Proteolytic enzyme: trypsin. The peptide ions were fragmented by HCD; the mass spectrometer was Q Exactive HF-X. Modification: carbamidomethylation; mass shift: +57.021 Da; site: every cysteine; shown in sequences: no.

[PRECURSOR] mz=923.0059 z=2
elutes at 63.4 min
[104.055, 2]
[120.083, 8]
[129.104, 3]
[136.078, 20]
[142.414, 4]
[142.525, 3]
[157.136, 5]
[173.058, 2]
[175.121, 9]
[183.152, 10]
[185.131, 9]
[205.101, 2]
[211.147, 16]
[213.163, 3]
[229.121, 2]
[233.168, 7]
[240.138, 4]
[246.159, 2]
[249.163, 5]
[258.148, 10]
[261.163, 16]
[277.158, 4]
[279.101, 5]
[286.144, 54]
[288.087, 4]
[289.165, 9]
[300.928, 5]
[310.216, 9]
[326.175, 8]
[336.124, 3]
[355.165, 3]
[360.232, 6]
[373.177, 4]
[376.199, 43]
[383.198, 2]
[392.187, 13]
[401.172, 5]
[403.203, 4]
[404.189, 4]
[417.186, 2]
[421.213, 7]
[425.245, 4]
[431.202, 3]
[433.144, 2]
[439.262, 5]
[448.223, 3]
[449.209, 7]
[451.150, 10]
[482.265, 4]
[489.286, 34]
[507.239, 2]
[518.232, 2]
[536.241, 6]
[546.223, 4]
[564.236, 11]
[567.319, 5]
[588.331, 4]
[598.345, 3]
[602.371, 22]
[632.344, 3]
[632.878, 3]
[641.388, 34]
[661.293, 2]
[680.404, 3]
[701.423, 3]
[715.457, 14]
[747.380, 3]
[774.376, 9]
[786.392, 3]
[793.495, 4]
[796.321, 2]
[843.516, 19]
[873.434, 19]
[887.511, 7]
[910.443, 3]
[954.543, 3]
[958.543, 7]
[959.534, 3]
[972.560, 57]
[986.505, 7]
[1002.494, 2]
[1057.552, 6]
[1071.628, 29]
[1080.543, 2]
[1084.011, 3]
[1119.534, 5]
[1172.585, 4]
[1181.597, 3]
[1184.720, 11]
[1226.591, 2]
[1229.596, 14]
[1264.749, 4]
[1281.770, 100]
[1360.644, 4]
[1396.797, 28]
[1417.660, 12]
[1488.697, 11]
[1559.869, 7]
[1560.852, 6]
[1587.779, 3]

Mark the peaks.
* 136.078 = imm. Y
* 173.058 = b2
* 175.121 = y1
* 183.152 = int PL-CO
* 211.147 = int PL
* 213.163 = int LV
* 229.121 = int DI
* 249.163 = int IY-CO
* 258.148 = a3
* 277.158 = int IY
* 279.101 = int YD
* 286.144 = b3
* 289.165 = y2
* 310.216 = int PLV
* 326.175 = int DPL
* 376.199 = y3
* 392.187 = int DIY
* 421.213 = a4
* 425.245 = int DPLV
* 431.202 = b4-H2O
* 439.262 = int PLVE
* 449.209 = b4
* 489.286 = y4
* 536.241 = a5
* 546.223 = b5-H2O
* 564.236 = b5
* 567.319 = int PLVEQ
* 602.371 = y5
* 632.878 = y11-NH3++
* 641.388 = y11++
* 661.293 = b6
* 680.404 = int PLVEQL
* 715.457 = y6
* 774.376 = b7
* 843.516 = y7
* 954.543 = y8-H2O
* 972.560 = y8
* 1002.494 = b9
* 1071.628 = y9
* 1184.720 = y10
* 1264.749 = y11-NH3
* 1281.770 = y11
* 1396.797 = y12
* 1559.869 = y13

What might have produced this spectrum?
{"GDIYDPLVEQLLLSNR": "99%"}

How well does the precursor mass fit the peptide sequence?
+15.9 ppm, based on a calculated m/z of 922.9913.

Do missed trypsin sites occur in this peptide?
No missed sites.